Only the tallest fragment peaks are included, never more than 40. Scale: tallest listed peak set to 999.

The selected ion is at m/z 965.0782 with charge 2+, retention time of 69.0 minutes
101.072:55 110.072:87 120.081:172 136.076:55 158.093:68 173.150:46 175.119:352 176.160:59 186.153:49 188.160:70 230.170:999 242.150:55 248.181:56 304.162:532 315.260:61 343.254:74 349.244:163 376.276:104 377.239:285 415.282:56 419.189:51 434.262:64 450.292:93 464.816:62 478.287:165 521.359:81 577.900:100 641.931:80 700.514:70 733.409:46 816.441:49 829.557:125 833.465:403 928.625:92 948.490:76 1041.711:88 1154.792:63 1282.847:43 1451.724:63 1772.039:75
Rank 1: (tmt)-LK(tmt)EVLLQVEDER
Estimated probability: 0.99
Other contenders: n/a
Molecular formula: C80[13C]8H151N19[15N]2O26
Calculated monoisotopic mass: 1928.1348 Da
Error: +3.6 ppm
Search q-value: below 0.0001
Order taken from the database: V8-E9
Fragment assignments:
mz,ion
175.12,y(1)
304.16,y(2)
419.19,y(3)
343.25,b(1)
700.51,b(2)
829.56,b(3)
928.63,b(4)
1041.71,b(5)
1154.79,b(6)
577.90,b(6)^2
1282.85,b(7)
641.93,b(7)^2
158.09,y(1)-17
315.26,a(1)
101.07,Q immonium
230.17,whole tag

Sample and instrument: Sampled organism(s): Mus musculus. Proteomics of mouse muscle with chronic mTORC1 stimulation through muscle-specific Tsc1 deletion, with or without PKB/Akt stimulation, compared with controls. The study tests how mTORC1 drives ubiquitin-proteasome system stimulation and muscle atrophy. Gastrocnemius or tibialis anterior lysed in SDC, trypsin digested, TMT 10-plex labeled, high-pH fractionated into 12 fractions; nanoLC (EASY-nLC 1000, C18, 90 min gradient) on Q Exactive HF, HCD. Sample details: material: skeletal muscle. Proteins were subjected to digestion with trypsin. Instrument | Q Exactive HF.